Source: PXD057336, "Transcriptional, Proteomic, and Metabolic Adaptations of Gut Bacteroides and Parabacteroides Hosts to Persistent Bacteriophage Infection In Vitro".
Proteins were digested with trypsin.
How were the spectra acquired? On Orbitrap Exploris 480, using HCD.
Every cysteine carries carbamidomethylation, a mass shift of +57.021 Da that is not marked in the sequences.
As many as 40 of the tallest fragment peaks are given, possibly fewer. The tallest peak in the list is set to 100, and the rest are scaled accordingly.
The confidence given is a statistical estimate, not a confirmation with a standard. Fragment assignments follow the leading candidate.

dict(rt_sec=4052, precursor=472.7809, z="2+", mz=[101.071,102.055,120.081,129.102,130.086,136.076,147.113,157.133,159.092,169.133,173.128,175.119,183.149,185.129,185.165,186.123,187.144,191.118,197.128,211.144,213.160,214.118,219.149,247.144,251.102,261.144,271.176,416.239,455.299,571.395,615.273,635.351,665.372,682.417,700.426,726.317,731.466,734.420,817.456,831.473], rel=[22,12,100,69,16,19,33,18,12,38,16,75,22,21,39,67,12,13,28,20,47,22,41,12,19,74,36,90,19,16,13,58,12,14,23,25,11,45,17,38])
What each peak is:
- 120.081: immonium F
- 129.102: y1-H2O
- 130.086: y1-NH3
- 147.113: y1
- 183.149: a2
- 211.144: b2
- 416.239: y7^2
- 635.351: y5
- 734.420: y6
- 831.473: y7
Interpretation: LPVFNLNK
Certainty: firm, 98%
Other contenders: -
Monoisotopic mass: 943.5491 Da
Precursor error: -2.0 ppm
Cleavages seen: 4 of 7
Neutral mass: 943.547 Da
Stretches of unproven order: F4-N7